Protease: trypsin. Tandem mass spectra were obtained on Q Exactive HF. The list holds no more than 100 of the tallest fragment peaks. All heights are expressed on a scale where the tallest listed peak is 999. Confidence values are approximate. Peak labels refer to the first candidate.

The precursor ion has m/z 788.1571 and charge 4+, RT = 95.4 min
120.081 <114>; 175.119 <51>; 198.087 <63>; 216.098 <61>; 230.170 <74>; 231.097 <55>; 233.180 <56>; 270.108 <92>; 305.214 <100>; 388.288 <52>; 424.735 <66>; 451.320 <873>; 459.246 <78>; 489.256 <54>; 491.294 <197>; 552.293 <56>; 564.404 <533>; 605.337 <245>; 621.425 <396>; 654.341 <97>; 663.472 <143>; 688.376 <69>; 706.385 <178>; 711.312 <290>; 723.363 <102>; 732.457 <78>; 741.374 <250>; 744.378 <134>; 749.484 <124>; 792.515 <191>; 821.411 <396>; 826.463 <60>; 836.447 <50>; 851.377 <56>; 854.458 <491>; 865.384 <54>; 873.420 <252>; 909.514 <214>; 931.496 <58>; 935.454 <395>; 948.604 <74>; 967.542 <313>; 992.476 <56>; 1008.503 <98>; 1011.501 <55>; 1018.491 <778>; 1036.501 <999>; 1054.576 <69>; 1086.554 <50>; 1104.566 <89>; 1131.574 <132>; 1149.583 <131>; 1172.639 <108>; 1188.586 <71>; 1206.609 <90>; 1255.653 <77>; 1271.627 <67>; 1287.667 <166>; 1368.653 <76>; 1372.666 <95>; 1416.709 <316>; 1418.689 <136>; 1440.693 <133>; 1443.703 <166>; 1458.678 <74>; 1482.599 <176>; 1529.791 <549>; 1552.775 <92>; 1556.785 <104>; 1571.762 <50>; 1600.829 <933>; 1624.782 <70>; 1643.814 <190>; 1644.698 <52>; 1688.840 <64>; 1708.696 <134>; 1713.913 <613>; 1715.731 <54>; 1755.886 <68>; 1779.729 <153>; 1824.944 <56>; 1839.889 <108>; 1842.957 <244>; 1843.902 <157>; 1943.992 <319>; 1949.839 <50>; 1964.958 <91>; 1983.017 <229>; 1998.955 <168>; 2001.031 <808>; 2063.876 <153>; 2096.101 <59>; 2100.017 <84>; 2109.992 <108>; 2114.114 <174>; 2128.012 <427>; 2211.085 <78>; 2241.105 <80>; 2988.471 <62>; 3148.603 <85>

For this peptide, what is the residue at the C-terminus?
Lysine, written K.

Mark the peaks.
ion	m/z
y_1 +K(tmtpro)	451.320
y_2 +L	564.404
y_3 +V	663.472
y_4 +E	792.515
y_6 +GV	948.604
b_3 +(tmtpro)-SFD	654.341
b_4 +S	741.374
b_5 +L	854.458
b_6 +I	967.542
b_7 +S	1054.576
b_9 +SN	1255.653
b_4-18	723.363
b_5-18	836.447
a_5	826.463
imm(F)	120.081
whole tag	305.214

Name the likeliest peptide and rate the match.
(tmtpro)-SFDSLISSNC(cam)TEELENAGVEVLK(tmtpro) (prob. 0.99)